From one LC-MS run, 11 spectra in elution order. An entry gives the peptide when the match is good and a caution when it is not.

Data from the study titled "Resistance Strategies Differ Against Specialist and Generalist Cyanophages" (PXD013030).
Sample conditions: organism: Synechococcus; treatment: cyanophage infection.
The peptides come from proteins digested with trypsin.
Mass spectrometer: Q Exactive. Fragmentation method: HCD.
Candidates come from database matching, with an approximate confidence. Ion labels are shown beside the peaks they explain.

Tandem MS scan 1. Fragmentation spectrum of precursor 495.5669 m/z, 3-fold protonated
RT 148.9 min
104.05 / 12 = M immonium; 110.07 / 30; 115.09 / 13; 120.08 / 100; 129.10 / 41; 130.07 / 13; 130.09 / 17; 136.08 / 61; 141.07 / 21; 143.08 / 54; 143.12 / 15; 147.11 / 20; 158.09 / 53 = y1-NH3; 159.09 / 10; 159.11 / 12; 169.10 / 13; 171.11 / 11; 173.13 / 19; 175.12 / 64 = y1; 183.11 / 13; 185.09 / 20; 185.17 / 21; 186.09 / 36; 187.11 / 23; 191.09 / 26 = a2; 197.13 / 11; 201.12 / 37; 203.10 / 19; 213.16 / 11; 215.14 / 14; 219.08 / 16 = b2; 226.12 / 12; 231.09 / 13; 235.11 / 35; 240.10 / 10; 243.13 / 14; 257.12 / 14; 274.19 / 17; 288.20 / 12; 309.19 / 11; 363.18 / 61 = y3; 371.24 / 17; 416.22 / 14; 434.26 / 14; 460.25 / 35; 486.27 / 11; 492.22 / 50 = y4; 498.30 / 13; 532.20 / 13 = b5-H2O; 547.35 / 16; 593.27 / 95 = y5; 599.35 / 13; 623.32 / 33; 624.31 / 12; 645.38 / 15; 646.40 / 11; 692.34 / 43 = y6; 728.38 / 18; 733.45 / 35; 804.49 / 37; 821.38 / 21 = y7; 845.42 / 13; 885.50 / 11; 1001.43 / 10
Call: SMTTELEVTEGMR as its M+1 isotope
Confidence: 99%
Chemical formula: C59H102N16O24S2 | Explained intensity: 29% | Neutral mass: 1483.679 Da (M+1 peak)

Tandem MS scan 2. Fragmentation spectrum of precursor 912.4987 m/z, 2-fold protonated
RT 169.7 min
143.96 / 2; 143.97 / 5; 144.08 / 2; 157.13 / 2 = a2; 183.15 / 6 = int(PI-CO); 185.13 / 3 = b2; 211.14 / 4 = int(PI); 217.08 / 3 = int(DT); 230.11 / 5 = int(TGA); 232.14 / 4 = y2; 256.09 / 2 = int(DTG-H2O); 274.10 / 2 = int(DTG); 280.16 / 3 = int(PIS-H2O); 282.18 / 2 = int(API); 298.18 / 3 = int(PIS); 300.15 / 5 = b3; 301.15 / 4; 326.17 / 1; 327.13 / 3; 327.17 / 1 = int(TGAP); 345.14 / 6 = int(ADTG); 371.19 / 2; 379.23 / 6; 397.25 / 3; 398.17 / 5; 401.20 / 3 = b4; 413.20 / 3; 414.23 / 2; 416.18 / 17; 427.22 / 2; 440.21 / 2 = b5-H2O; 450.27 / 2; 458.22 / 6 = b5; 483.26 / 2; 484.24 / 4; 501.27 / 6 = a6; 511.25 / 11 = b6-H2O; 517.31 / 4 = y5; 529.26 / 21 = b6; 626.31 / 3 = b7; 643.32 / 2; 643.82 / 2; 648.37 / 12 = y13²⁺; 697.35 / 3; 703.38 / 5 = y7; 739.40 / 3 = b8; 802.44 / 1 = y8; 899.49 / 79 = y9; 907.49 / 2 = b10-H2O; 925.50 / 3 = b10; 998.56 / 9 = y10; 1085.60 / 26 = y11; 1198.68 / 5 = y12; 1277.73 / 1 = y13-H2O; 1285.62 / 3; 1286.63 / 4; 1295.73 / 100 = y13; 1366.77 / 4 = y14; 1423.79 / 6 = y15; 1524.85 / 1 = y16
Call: IADTGAPISVPVGEATLGR
Confidence: 99%
Chemical formula: C79H134N22O27 | Explained intensity: 82% | Neutral mass: 1822.983 Da

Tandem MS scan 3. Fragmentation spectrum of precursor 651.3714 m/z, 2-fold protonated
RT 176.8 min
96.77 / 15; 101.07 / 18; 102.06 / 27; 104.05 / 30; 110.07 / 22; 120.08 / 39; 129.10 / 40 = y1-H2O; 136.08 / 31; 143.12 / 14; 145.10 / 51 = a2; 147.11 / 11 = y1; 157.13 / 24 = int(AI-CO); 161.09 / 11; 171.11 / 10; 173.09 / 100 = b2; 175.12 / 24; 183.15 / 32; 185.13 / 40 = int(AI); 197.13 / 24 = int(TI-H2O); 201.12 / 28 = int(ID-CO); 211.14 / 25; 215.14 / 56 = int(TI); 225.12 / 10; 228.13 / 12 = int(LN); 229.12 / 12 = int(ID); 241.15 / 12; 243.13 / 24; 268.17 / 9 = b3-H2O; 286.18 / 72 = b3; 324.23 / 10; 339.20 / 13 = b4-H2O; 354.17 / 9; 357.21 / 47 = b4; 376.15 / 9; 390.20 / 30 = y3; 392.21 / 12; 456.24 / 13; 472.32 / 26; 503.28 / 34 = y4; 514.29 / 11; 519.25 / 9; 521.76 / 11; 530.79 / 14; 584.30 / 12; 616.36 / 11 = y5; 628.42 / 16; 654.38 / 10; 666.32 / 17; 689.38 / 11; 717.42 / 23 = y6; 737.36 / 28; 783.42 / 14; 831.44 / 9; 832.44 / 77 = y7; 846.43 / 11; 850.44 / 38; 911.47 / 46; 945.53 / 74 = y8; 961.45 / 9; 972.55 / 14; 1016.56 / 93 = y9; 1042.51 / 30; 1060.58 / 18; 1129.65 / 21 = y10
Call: TAIAIDTILNQ(deam)K
Confidence: 40%
Other contenders: TAIAIDTIINQ(deam)K 40%; TAIAIDTILN(deam)QK 15%
Neutral mass: 1300.728 Da

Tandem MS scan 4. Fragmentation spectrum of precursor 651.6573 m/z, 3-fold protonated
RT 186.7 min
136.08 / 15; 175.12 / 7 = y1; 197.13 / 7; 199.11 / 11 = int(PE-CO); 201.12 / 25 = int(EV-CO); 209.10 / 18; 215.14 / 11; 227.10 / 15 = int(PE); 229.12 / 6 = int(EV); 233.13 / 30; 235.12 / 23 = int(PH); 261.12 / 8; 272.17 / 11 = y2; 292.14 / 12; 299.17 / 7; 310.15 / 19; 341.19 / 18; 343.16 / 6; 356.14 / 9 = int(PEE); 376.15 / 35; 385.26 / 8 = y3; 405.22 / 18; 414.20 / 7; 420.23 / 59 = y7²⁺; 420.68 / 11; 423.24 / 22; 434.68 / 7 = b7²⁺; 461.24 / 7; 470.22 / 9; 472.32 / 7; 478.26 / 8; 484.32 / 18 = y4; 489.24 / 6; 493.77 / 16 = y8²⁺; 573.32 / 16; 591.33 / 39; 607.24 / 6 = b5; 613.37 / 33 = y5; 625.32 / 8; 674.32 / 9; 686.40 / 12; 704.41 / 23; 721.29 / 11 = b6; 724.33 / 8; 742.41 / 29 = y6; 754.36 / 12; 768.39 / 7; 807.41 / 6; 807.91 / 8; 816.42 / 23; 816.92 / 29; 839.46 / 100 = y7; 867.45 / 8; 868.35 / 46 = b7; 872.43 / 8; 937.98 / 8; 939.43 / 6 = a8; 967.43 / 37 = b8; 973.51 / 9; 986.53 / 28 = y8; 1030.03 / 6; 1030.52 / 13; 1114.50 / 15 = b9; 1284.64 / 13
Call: DQPHENFVFPEEVLPR
Confidence: 99%
Chemical formula: C89H129N23O27 | Explained intensity: 49% | Neutral mass: 1951.950 Da

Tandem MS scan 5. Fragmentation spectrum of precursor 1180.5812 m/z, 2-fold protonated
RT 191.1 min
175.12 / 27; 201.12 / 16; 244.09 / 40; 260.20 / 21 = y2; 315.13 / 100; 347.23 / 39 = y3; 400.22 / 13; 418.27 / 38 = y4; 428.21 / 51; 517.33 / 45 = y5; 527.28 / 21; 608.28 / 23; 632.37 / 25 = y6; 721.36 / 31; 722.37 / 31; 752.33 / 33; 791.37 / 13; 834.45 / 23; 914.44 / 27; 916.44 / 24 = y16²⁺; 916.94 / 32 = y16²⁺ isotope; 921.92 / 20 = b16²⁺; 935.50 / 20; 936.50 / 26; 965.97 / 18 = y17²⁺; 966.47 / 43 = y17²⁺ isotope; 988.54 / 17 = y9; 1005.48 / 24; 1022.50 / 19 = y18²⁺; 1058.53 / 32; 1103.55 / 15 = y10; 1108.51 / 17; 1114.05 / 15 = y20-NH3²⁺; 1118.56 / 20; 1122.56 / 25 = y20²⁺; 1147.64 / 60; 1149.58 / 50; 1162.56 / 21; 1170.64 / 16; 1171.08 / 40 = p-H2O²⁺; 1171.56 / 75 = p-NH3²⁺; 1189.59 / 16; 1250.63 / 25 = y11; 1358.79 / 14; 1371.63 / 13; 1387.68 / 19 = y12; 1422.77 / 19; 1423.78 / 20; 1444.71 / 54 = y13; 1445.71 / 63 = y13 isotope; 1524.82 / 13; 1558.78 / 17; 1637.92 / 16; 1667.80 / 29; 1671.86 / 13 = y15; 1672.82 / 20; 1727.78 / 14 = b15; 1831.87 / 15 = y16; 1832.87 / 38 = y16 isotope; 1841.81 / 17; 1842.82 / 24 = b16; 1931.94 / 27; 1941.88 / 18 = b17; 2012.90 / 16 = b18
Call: DEAIVC(cam)NIGHFDNEIDVASLK as its M+1 isotope
Confidence: 90%
Chemical formula: C101H159N27O36S | Explained intensity: 46% | Neutral mass: 2359.148 Da (M+1 peak)

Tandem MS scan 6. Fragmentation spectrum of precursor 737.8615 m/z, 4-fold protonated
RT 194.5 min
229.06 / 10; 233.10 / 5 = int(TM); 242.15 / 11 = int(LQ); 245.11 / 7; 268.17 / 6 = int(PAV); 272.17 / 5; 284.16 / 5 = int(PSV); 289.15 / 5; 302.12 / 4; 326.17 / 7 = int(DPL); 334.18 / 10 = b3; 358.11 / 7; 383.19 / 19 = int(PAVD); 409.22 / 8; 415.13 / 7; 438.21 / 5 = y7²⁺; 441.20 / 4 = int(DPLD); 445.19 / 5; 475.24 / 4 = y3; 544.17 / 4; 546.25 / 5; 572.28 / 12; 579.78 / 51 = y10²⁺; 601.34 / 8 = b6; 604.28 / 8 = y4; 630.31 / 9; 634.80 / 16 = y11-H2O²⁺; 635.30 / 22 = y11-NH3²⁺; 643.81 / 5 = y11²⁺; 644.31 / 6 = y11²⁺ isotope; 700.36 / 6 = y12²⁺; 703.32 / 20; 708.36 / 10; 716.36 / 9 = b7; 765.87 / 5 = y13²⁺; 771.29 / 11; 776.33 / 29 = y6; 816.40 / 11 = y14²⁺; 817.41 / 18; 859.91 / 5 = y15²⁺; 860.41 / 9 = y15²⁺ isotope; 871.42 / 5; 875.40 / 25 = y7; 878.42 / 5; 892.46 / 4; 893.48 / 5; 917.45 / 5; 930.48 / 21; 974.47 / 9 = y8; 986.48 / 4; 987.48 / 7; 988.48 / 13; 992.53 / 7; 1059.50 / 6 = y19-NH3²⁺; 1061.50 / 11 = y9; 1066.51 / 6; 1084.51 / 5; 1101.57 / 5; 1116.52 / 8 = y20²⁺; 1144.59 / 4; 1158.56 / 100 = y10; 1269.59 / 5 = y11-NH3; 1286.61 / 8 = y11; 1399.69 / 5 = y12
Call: GIYPAVDPLDSTSTMLQPSVVGDEHYR as its M+1 isotope
Confidence: 99%
Chemical formula: C129H199N33O44S | Explained intensity: 65% | Neutral mass: 2947.417 Da (M+1 peak)

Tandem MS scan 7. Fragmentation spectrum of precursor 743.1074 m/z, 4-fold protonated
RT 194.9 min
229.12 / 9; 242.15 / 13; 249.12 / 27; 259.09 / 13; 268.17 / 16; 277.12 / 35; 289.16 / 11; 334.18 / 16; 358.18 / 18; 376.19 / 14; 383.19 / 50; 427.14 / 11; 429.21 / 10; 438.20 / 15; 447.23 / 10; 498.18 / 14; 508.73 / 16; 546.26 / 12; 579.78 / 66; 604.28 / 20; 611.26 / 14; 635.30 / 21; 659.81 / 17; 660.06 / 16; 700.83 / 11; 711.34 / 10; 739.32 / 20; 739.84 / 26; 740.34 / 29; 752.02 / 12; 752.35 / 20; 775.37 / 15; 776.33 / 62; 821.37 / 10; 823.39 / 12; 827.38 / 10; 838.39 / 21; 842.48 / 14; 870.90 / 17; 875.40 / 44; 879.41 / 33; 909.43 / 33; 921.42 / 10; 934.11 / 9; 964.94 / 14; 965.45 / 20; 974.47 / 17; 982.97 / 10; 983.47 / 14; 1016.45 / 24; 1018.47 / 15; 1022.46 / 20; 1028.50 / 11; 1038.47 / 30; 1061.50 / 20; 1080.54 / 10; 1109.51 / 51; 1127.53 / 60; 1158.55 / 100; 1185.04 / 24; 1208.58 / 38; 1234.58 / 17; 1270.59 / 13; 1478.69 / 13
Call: none found
Neutral mass: 2968.400 Da

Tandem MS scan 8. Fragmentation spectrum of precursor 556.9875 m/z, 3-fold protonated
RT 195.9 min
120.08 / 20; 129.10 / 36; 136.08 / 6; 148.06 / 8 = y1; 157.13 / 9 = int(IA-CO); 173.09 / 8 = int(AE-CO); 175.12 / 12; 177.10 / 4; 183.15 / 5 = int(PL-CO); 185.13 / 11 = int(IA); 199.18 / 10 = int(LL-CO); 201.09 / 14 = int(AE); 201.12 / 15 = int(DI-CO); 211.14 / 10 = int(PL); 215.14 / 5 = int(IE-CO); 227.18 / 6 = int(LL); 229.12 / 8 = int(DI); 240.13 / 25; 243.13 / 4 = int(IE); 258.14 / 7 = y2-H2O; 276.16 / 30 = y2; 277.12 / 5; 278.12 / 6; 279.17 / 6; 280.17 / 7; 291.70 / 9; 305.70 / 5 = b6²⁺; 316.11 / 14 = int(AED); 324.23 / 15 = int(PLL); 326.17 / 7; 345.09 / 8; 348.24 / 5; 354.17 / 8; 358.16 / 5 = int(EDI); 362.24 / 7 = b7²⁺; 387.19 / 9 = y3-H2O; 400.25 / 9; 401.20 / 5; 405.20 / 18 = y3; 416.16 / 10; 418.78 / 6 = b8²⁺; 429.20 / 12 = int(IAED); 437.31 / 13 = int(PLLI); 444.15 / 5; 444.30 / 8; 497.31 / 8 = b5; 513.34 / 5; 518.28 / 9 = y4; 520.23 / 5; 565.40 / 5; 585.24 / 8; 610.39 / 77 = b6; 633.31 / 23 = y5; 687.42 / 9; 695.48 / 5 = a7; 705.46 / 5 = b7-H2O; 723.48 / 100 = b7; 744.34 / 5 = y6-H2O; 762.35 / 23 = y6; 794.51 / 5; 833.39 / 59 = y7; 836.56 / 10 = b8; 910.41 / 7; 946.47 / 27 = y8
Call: TGKPLLIIAEDIEKE
Confidence: 99%
Chemical formula: C75H129N17O25 | Explained intensity: 71% | Neutral mass: 1667.941 Da

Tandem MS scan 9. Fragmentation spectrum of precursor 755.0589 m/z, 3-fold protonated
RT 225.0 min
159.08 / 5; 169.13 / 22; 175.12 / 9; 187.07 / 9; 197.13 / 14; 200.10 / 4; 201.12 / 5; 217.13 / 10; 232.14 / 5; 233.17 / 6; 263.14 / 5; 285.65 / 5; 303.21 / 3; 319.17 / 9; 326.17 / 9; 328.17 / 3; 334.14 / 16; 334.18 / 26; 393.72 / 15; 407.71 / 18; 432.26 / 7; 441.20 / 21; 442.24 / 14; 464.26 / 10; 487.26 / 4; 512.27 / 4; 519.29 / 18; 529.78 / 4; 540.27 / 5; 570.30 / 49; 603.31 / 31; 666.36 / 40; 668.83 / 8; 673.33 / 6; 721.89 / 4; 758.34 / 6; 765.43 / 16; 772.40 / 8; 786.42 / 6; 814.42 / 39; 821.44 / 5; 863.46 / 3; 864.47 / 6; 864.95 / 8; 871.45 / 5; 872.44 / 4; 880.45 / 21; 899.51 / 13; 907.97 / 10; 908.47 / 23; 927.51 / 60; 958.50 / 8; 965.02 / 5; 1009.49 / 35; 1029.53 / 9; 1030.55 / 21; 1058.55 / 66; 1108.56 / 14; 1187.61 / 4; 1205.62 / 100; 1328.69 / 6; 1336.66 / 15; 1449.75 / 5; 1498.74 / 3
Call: no confident match
Neutral mass: 2262.155 Da

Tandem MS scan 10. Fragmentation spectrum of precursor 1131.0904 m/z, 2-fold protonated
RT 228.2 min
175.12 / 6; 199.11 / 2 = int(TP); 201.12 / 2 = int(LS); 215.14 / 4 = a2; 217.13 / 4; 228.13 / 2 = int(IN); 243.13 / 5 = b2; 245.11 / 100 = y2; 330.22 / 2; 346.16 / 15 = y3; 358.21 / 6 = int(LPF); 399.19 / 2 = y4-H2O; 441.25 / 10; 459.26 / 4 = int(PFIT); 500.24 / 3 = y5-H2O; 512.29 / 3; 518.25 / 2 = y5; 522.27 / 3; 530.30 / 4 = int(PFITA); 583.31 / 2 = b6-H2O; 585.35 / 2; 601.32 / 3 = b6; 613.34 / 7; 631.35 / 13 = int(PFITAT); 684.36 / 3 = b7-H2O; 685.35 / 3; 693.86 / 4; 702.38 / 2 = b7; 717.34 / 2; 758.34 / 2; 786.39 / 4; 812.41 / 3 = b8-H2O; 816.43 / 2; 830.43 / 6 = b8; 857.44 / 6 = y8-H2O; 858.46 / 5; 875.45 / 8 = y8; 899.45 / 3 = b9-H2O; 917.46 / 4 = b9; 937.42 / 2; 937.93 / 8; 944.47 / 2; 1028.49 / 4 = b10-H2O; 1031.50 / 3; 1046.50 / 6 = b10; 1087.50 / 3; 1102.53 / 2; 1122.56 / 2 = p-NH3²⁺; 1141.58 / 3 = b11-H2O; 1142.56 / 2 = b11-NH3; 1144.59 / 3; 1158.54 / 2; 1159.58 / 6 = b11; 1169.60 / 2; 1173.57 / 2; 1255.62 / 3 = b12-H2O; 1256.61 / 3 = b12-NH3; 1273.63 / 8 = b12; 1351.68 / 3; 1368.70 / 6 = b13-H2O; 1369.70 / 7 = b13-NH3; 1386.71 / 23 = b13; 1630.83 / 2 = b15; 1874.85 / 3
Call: IELSSATQSEINLPFITATPE
Confidence: 99%
Chemical formula: C100H161N23O36 | Explained intensity: 75% | Neutral mass: 2260.166 Da

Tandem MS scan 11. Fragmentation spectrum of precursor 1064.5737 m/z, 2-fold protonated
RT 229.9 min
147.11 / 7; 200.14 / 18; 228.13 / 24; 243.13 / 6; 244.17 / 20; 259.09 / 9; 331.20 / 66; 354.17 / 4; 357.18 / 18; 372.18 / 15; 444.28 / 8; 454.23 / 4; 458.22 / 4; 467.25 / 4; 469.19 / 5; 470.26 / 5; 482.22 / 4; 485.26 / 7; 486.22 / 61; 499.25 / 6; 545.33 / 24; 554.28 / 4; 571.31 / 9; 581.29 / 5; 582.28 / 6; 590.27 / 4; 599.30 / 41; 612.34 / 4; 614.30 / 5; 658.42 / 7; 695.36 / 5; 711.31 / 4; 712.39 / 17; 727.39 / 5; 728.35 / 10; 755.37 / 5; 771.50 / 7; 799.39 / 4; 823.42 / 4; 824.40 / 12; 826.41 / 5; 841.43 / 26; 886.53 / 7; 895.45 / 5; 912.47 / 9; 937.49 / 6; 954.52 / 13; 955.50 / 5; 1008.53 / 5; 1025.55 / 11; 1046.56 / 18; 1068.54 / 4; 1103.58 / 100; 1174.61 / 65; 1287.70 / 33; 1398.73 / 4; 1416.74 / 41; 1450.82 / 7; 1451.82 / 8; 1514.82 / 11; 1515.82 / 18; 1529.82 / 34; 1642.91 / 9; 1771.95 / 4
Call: unidentified
Neutral mass: 2127.133 Da